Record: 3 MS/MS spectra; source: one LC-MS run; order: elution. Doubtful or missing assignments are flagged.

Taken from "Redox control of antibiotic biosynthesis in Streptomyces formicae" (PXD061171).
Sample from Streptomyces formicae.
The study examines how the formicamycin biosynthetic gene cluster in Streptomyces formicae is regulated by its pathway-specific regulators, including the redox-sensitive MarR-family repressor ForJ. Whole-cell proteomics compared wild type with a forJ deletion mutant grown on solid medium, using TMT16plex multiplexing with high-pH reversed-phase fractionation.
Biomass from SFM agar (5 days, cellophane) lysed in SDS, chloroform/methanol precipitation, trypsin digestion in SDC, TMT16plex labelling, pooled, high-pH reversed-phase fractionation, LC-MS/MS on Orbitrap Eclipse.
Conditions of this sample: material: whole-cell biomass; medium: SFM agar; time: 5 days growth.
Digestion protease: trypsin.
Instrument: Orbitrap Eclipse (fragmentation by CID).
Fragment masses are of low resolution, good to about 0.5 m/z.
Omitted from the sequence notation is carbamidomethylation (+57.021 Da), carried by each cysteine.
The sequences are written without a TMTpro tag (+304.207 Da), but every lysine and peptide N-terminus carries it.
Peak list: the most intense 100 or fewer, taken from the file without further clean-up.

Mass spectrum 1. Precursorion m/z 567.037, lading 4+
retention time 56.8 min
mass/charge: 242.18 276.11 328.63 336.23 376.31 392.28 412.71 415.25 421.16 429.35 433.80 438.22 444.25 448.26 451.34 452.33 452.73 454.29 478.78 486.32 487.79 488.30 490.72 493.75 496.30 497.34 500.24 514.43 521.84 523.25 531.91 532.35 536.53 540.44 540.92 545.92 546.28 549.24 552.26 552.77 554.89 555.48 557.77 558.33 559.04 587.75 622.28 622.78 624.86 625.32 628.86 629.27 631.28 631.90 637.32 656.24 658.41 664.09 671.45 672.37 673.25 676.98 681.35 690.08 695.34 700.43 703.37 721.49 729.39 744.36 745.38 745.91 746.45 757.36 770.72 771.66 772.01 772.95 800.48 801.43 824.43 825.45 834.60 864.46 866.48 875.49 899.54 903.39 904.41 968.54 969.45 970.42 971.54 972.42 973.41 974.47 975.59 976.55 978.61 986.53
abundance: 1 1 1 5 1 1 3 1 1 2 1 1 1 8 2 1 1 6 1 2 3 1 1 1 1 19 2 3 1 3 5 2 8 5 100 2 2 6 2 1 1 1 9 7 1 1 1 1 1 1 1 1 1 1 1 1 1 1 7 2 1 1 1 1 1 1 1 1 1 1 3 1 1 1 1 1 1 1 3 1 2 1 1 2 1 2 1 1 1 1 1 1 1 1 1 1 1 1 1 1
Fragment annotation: no ion series assigned
Best match: unidentified

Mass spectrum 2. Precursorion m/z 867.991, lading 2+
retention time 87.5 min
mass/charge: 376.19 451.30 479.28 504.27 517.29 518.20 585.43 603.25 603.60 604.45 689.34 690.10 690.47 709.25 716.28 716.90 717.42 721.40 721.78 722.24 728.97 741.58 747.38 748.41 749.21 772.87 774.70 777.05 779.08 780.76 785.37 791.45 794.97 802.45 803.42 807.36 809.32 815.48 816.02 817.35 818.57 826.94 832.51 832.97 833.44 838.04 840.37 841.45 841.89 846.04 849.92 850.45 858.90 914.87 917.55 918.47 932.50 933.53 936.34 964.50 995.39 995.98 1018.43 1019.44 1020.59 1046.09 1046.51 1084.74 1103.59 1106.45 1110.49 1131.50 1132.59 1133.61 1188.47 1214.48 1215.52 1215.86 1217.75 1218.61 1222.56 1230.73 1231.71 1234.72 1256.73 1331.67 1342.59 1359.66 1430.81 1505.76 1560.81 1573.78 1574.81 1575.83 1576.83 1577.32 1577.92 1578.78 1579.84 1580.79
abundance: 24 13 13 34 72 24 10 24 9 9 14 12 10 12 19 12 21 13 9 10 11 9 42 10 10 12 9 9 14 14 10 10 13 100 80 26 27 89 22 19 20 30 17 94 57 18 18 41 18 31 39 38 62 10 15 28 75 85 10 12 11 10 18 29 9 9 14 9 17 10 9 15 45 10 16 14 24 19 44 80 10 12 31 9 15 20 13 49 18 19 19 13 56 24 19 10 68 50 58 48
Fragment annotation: 517.29 = y5; 689.34 = y7; 802.45 = y8; 917.55 = y9; 1018.43 = y10; 1131.50 = y11; 1230.73 = y12; 376.19 = b1; 504.27 = b2; 603.25 = b3; 932.50 = b6; 1217.75 = b9; 785.37 = y8-NH3; 585.43 = b3-H2O; 518.20 = y5 isotope
Best match: AQVLTDLGDLTGAR as its M+1 isotope - 90%
Modifications: only the fixed ones | Formula: C68[13C]7H129N19[15N]2O25 | Backbone bonds with an ion: 8 of 13

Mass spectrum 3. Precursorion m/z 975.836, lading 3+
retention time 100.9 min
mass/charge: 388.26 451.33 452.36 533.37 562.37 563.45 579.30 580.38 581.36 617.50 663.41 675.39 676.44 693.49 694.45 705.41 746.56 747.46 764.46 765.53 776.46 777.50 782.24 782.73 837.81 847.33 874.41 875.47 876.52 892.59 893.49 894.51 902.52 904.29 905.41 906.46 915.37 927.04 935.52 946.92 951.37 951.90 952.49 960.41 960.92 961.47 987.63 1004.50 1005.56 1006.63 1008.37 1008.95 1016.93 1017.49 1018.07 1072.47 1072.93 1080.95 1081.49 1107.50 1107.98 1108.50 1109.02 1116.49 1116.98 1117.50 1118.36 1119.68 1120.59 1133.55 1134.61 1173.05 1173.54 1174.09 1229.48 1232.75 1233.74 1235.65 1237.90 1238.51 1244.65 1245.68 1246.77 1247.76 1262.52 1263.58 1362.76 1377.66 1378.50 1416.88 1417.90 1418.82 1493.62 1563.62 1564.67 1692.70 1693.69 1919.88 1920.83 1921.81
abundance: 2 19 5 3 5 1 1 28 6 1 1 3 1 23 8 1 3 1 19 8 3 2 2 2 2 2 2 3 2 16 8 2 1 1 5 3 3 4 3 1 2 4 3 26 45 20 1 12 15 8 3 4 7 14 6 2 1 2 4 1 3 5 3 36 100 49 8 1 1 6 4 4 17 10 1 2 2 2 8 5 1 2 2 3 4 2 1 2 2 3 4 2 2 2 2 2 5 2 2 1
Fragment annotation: no ion series assigned
Best match: none found